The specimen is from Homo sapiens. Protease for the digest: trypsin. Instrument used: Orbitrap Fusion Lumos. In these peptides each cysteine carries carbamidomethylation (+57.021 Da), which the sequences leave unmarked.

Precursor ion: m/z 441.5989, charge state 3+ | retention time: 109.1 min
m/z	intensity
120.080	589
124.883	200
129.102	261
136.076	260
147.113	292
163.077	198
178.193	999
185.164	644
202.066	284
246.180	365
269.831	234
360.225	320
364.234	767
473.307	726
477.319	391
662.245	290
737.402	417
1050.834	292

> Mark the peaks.
129.102 y1-H2O
147.113 y1
246.180 y2
360.225 y3
364.234 b3
473.307 y4
477.319 b4
737.402 b6

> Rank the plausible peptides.
LLHLMEILNVK (prob. 0.99)

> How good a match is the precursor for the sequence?
That is an error of -3.3 ppm, since the calculated m/z is 441.6003.

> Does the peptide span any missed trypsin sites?
None present.